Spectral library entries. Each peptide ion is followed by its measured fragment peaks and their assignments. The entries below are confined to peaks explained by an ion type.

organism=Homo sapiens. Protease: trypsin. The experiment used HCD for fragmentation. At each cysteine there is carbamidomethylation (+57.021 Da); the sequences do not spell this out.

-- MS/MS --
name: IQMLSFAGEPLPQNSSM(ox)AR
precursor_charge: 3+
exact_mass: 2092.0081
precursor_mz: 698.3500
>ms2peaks
(120.082, 340) = imm. F / (175.120, 82) = y1 / (183.151, 207) = PL-CO internal / (187.073, 110) = GE internal / (198.125, 46) = PQ-CO internal / (211.146, 80) = PL internal /
(225.125, 44) = b2-NH3 / (226.121, 198) = PQ internal / (242.152, 235) = b2 / (258.111, 45) = AGE internal / (284.127, 41) = GEP internal / (373.192, 142) = b3 /
(419.231, 43) = LSFA internal / (421.712, 145) = y8-CH4SO²⁺ / (445.199, 121) = y8-NH3²⁺ / (453.713, 999) = y8²⁺ / (480.225, 46) = y4 / (486.280, 42) = b4 /
(558.781, 100) = y10²⁺ / (567.260, 99) = y5 / (617.306, 151) = y6-CH4SO / (681.304, 271) = y6 / (702.367, 47) = b6-H2O / (720.381, 49) = b6 /
(745.362, 81) = y7-CH4SO / (809.363, 130) = y7 / (831.407, 57) = b8-NH3 / (842.419, 556) = y8-CH4SO / (848.434, 845) = b8 / (906.417, 830) = y8 /
(959.471, 67) = b9-H2O / (977.490, 137) = b9 / (1052.560, 105) = y10-CH4SO / (1116.558, 169) = y10
Probability correct: 99%

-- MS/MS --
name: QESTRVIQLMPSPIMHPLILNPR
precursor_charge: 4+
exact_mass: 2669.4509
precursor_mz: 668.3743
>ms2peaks
(110.073, 169) = imm. H / (157.099, 75) = PS-CO internal / (175.121, 60) = y1 / (183.151, 103) = PI-CO internal / (185.094, 76) = PS internal / (211.146, 101) = PI internal /
(230.116, 60) = a2 / (242.153, 65) = IQ internal / (395.233, 115) = PSPI internal / (399.215, 98) = b7-NH3²⁺ / (411.768, 125) = y7²⁺ / (462.754, 269) = b8-H2O²⁺ /
(463.250, 160) = b8-NH3²⁺ / (471.757, 212) = b8²⁺ / (479.248, 61) = PIMH internal / (480.301, 85) = y8²⁺ / (495.622, 79) = y13³⁺ / (499.304, 81) = y4 /
(519.298, 197) = b9-H2O²⁺ / (526.276, 69) = PSPIM internal / (584.817, 70) = b10-H2O²⁺ / (612.387, 152) = y5 / (650.888, 480) = y11²⁺ / (663.337, 171) = PSPIMH internal /
(663.875, 311) = parent-H2O⁴⁺ / (664.126, 354) = parent-NH3⁴⁺ / (676.860, 65) = b12-H2O²⁺ / (684.337, 119) = b6-NH3 / (694.400, 152) = y12²⁺ / (725.475, 62) = y6 /
(742.931, 792) = y13²⁺ / (781.929, 72) = b14-H2O²⁺ / (782.429, 80) = b14-NH3²⁺ / (805.129, 80) = y21³⁺ / (808.453, 62) = y14²⁺ / (808.956, 73) = y14²⁺ iso1 /
(814.456, 77) = b7 / (822.528, 999) = y7 / (925.479, 249) = b8-NH3 / (942.506, 103) = b8 / (959.589, 300) = y8 / (1038.570, 254) = b9-NH3 /
(1055.600, 146) = b9 / (1090.630, 143) = y9 / (1168.621, 70) = b10-H2O / (1169.611, 92) = b10-NH3 / (1186.635, 78) = b10
Probability correct: 99%

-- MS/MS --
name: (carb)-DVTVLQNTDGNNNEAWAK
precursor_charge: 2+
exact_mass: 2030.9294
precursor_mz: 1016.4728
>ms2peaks
(147.113, 66) = y1 / (159.039, 30) = b1 / (159.091, 32) = imm. W / (200.139, 11) = y2-H2O / (201.123, 74) = y2-NH3 / (218.149, 143) = y2 /
(230.112, 20) = a2 / (242.149, 47) = LQ internal / (243.108, 11) = QN internal / (258.107, 155) = b2 / (314.206, 12) = TVL internal / (315.129, 45) = NEA internal /
(331.160, 22) = a3 / (341.145, 999) = b3-H2O / (359.155, 200) = b3 / (404.228, 124) = y3 / (429.174, 10) = NNEA internal / (440.213, 479) = b4-H2O /
(458.224, 103) = b4 / (475.265, 114) = y4 / (571.307, 21) = b5 / (604.307, 32) = y5 / (718.350, 26) = y6 / (832.393, 36) = y7 /
(1003.454, 72) = y9 / (1118.490, 60) = y10 / (1219.524, 49) = y11 / (1316.547, 43) = y12-NH3 / (1333.571, 56) = y12 / (1444.611, 43) = y13-NH3 /
(1574.720, 44) = y14
Probability correct: 99%